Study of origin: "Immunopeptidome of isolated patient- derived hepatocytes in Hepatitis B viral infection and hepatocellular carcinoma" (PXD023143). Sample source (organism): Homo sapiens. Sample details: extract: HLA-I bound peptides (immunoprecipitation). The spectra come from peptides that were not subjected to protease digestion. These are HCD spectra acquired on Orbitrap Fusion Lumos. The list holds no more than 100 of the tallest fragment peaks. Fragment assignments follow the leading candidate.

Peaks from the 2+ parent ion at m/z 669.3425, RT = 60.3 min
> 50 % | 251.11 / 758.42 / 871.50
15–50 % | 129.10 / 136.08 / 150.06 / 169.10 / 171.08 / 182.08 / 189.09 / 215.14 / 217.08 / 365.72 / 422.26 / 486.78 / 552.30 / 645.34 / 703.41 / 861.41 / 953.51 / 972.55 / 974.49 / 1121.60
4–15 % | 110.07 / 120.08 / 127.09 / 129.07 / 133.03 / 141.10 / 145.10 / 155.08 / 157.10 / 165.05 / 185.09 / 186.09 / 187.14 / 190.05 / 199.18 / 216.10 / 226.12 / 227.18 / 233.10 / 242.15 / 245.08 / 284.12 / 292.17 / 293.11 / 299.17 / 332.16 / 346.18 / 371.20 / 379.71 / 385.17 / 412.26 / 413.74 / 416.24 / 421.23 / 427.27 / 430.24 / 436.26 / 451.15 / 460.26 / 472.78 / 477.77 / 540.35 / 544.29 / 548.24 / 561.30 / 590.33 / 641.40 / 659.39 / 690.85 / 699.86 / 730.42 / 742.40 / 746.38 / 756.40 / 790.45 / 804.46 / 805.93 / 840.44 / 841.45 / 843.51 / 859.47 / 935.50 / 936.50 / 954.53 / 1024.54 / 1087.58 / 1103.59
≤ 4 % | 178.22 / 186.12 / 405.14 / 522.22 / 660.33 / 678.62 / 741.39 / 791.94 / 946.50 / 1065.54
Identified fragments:
150.06	y1
251.11	y2
790.45	y7
953.51	y8
1024.54	y9
1121.60	y10
561.30	y10²⁺
217.08	b2
385.17	b4
548.24	b5
861.41	b8
974.49	b9
1087.58	b10
544.29	b10²⁺
233.10	y2-H2O
346.18	y3-H2O
935.50	y8-H2O
1103.59	y10-H2O
552.30	y10-H2O²⁺
189.09	a2
946.50	a9
284.12	DPA internal
299.17	GQI internal
332.16	PAY internal
412.26	GQIL internal
427.27	KGQI internal
460.26	PAYK internal
645.34	PAYKGQ internal
136.08	imm. Y
936.50	y8-H2O M+1
Possible peptides:
  TDPAYKGQILTM: 99%
Modified residues: none | Elemental formula: C59H96N14O19S | Theoretical neutral mass: 1336.6697 Da | Precursor mass error: +0.6 ppm | Source protein: Carbamoyl-phosphate synthase [ammonia], mitochondrial (CPS1, P31327) | Position in protein: 85-96 | Species: Homo sapiens | Stretches of unproven order: T1-D2, K6-Q8